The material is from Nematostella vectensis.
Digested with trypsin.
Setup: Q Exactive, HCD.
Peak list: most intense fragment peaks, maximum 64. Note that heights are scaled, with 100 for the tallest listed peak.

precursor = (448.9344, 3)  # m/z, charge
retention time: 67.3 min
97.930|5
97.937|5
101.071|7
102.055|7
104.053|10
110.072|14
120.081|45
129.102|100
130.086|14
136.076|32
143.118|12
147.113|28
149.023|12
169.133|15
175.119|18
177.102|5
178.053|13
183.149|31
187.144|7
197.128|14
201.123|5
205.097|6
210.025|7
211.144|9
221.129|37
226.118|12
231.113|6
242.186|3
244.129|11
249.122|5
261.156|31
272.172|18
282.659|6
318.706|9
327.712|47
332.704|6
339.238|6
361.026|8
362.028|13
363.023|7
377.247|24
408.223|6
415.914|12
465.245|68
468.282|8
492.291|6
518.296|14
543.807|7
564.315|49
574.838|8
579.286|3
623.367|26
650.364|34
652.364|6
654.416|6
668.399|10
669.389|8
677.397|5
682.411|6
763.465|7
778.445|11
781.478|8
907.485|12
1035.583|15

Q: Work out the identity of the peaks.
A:
ion	m/z
y1	147.113
y2	261.156
y3	408.223
y4	465.245
y5	564.315
y5++	282.659
y6	677.397
y7	778.445
y8	907.485
y9	1035.583
y9++	518.296
y10++	574.838
y11++	623.367
y11+++	415.914
b2	197.128
b6	668.399
b7	781.478
y1-H2O	129.102
y1-NH3	130.086
y2-NH3	244.129
b4-NH3++	211.144
b7-H2O	763.465
a2	169.133
internal GF-CO	177.102
internal GF	205.097
internal LK	242.186
internal PLK	339.238
internal PLKE	468.282
internal PLKETI	682.411
imm(E)	102.055
imm(F)	120.081

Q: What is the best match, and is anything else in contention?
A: VPLKETIVGFNK
Conf.: 0.99